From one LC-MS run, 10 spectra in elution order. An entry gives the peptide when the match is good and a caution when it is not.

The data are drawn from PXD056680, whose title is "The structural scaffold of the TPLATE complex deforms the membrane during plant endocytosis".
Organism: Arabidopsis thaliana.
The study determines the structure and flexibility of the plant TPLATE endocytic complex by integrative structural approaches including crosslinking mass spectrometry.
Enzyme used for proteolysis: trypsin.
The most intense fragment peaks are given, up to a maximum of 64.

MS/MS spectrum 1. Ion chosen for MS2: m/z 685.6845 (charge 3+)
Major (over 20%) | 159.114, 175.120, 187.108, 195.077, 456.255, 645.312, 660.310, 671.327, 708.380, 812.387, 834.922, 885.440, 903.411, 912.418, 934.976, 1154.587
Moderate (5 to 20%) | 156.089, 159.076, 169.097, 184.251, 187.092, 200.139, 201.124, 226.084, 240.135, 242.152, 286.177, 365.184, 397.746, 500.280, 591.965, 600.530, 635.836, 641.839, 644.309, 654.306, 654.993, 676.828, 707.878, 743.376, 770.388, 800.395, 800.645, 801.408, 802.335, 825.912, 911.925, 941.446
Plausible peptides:
* SVVTEE[Carbamidomethyl]AKPNSIENPIDR | tentative, 45%
* SVVTEEAK[Carbamidomethyl]PNSIENPIDR | doubtful, 15%
* SVVTE[Carbamidomethyl]EAKPNSIENPIDR | doubtful, 10%
Interpreted peaks (best match): 159.114: a2; 169.097: b2-H2O; 175.120: y1; 187.108: b2; 200.139: AK internal; 201.124: VT internal; 286.177: b3; 500.280: y4; 641.839: y11(2+); 743.376: y6; 770.388: y13(2+); 825.912: y14-H2O(2+); 834.922: y14(2+); 885.440: y15(2+); 934.976: y16(2+); 1154.587: y10

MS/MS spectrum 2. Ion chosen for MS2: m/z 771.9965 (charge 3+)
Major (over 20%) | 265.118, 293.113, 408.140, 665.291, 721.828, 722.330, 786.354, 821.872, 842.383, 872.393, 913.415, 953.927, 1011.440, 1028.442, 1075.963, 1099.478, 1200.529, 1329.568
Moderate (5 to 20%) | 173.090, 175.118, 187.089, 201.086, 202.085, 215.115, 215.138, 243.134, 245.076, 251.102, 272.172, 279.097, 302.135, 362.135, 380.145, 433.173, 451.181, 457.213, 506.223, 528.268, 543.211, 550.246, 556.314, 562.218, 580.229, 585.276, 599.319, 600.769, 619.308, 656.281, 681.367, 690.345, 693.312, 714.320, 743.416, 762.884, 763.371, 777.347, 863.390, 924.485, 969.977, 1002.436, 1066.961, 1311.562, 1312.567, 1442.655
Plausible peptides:
* YEDYTAEIETADAQESH[Carbamidomethyl]ER | tentative, 60%
* YEDYTAEIETADAQESHE[Carbamidomethyl]R | doubtful, 15%
Interpreted peaks (best match): 175.118: y1; 201.086: AE internal; 215.138: EI-CO internal; 243.134: EI internal; 245.076: ED internal; 251.102: DY-CO internal; 265.118: a2; 279.097: DY internal; 293.113: b2; 302.135: TAE internal; 380.145: a3; 408.140: b3; 451.181: DYTA internal; 457.213: y7(2+); 550.246: y9(2+); 585.276: y4; 600.769: y10(2+); 656.281: y11-H2O(2+); 665.291: y11(2+); 714.320: y5; 721.828: y12(2+); 722.330: y12(2+) isotope; 777.347: y13-H2O(2+); 786.354: y13(2+); 821.872: y14(2+); 842.383: y6; 863.390: y15-H2O(2+); 872.393: y15(2+); 913.415: y7; 953.927: y16(2+); 1002.436: y17-H2O(2+); 1011.440: y17(2+); 1028.442: y8; 1066.961: y18-H2O(2+); 1075.963: y18(2+); 1099.478: y9; 1200.529: y10; 1311.562: y11-H2O; 1312.567: y11-H2O isotope; 1329.568: y11; 1442.655: y12

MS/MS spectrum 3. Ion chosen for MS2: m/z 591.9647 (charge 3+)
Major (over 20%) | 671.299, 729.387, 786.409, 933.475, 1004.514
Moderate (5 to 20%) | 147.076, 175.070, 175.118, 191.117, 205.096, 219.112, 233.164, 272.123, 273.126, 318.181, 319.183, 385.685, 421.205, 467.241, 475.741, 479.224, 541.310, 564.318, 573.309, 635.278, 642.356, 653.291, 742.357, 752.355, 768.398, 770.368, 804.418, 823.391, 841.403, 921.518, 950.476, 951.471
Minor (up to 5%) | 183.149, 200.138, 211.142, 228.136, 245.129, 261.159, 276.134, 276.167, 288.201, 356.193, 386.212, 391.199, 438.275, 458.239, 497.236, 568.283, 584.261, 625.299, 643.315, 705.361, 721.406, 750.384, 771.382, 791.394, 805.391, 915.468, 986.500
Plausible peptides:
* SSGGDGPLVAFGSTD[Dehydrated]GVIR | fairly confident, 85%
Stretches of unproven order: G3-L8, D15-V17
Interpreted peaks: 147.076: a2; 175.070: b2; 175.118: y1; 183.149: PL-CO internal; 191.117: AF-CO internal; 205.096: FG internal; 211.142: PL internal; 219.112: AF internal; 276.134: AFG internal; 288.201: y2; 318.181: VAF internal; 356.193: y7-H2O(2+); 458.239: y9-H2O(2+); 467.241: y9(2+); 541.310: y5; 642.356: y6; 653.291: b8-H2O; 671.299: b8; 729.387: y7; 752.355: b9-H2O; 768.398: y8-H2O; 770.368: b9; 786.409: y8; 823.391: b10-H2O; 841.403: b10; 915.468: y9-H2O; 933.475: y9; 986.500: y10-H2O; 1004.514: y10

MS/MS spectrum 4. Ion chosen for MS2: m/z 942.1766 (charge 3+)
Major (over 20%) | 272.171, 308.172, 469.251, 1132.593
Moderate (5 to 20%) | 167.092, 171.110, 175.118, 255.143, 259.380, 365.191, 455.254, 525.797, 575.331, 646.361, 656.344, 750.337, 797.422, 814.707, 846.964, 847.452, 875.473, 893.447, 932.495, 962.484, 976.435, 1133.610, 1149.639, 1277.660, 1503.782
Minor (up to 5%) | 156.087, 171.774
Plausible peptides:
* VAHPLQPH[Carbamidomethyl]LVATGTNVGIIVSEFDPR | tentative, 45%
* [Carbamidomethyl]-VAHPLQPHLVATGTNVGIIVSEFDPR | doubtful, 15%
* VAH[Carbamidomethyl]PLQPHLVATGTNVGIIVSEFDPR | doubtful, 10%
Interpreted peaks (best match): 171.110: b2; 175.118: y1; 255.143: y2-NH3; 272.171: y2; 308.172: b3; 469.251: b8(2+); 525.797: b9(2+); 575.331: b10(2+); 646.361: b6; 750.337: y6; 797.422: b15(2+); 846.964: b16(2+); 875.473: b17(2+); 962.484: y8; 1132.593: y10; 1149.639: b10; 1503.782: y14

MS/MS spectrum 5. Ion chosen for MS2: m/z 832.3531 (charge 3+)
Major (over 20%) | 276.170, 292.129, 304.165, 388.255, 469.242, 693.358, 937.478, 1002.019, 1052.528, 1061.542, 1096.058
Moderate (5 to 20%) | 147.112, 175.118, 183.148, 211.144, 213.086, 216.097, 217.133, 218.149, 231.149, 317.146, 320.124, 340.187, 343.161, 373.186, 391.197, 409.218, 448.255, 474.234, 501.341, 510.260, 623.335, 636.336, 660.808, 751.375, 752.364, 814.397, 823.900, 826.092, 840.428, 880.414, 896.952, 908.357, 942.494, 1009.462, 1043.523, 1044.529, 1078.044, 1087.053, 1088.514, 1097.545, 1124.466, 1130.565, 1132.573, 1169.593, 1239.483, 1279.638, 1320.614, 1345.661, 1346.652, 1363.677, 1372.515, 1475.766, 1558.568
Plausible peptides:
* [Carbamidomethyl]-DFSGSHGYSFDDADPFGSTGPFK | doubtful, 30%
* D[Carbamidomethyl]FSGSHGYSFDDADPFGSTGPFK | doubtful, 5%
Interpreted peaks (best match): 147.112: y1; 276.170: y2-H2O; 292.129: a2; 320.124: b2; 343.161: STGP internal; 448.255: y4; 469.242: y9(2+); 636.336: y6; 693.358: y7; 840.428: y8; 908.357: b8; 937.478: y9; 1239.483: b11-H2O; 1372.515: b12; 1558.568: b14

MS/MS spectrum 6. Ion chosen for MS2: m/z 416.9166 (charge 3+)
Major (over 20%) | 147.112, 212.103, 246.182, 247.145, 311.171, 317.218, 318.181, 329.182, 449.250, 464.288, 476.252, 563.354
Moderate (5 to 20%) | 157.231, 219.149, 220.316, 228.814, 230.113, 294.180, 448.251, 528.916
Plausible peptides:
* [Carbamidomethyl]-ATVFPLVFAVK | leaning, 75%
Interpreted peaks: 147.112: y1; 212.103: b2-H2O; 219.149: VF-CO internal; 230.113: b2; 246.182: y2; 247.145: VF internal; 311.171: b3-H2O; 317.218: y3; 318.181: VFA internal; 329.182: b3; 464.288: y4; 476.252: b4; 563.354: y5

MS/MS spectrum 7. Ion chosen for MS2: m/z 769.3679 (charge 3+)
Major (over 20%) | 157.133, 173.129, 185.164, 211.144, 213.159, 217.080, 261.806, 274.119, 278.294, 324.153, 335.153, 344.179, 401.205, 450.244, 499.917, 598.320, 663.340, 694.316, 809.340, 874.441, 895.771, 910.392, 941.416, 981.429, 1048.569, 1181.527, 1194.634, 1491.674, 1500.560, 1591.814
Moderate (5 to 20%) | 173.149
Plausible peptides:
* ALSELETAFYSLATDEDFQR | fairly confident, 90%
Stretches of unproven order: A1-E4, L5-A8, F9-Y10, S11-L12, E16-D17, F18-R20
Interpreted peaks: 157.133: a2; 344.179: LET internal; 401.205: b4; 450.244: y3; 694.316: y5; 809.340: y6; 910.392: y7; 981.429: y8; 1181.527: y10; 1491.674: y12

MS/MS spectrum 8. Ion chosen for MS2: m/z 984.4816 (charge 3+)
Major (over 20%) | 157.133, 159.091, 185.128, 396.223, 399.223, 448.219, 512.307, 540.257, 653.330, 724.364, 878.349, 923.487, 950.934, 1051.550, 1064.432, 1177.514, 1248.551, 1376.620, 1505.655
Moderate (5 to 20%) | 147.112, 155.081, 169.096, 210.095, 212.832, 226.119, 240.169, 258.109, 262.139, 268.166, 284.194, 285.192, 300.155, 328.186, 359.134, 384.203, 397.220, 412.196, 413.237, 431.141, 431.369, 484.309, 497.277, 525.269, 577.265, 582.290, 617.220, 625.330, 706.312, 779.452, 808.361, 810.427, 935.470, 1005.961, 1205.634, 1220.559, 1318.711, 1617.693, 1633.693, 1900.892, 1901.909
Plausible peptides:
* ALVDLPAGWQPGIQEGAALWD[Carbamidomethyl]EEWDK | leaning, 70%
* ALVDLPAGWQPGIQEGAALWDE[Carbamidomethyl]EWDK | doubtful, 15%
Interpreted peaks (best match): 147.112: y1; 155.081: PG internal; 157.133: a2; 159.091: W immonium; 169.096: PA internal; 185.128: b2; 226.119: QP internal; 258.109: QE internal; 262.139: y2; 268.166: PGI internal; 284.194: b3; 328.186: LVD internal; 359.134: WD[Carbamidomethyl] internal; 396.223: QPGI internal; 399.223: b4; 412.196: WQP internal; 431.141: D[Carbamidomethyl]EE internal; 448.219: y3; 484.309: a5; 512.307: b5; 525.269: PGIQE internal; 540.257: PAGWQ internal; 577.265: y4; 582.290: PGIQEG internal; 617.220: WD[Carbamidomethyl]EE internal; 706.312: y5; 808.361: y13-H2O(2+); 878.349: y6; 923.487: b9; 950.934: y16(2+); 1005.961: y17-H2O(2+); 1051.550: b10; 1064.432: y7; 1177.514: y8; 1205.634: b12; 1220.559: y21(2+); 1248.551: y9; 1318.711: b13; 1376.620: y11; 1505.655: y12; 1633.693: y13; 1900.892: y16; 1901.909: y16 isotope

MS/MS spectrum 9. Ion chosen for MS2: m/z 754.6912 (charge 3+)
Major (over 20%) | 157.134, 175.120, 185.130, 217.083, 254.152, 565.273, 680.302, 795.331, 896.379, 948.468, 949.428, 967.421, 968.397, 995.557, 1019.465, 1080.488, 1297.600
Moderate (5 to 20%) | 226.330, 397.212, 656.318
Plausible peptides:
* ALSELESAFYALATDDDFQR | fairly confident, 90%
Stretches of unproven order: A1-L2, S3-F9, Y10-L12, D17-Q19
Interpreted peaks: 157.134: a2; 175.120: y1; 185.130: b2; 217.083: SE internal; 254.152: b3-H2O; 565.273: y4; 680.302: y5; 795.331: y6; 896.379: y7; 948.468: b9; 967.421: y8

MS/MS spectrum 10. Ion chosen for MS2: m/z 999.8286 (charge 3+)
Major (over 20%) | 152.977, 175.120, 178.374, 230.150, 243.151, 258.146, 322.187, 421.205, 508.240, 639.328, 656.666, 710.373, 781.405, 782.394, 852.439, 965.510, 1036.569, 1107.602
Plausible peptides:
* [Carbamidomethyl]-TVYSVSPSNPGSDVAAETAAALAAASMVFR | tentative, 40%
Interpreted peaks: 175.120: y1; 230.150: a2; 258.146: b2; 322.187: y2; 421.205: b3; 508.240: b4; 639.328: y5; 710.373: y6; 781.405: y7; 852.439: y8; 965.510: y9; 1036.569: y10; 1107.602: y11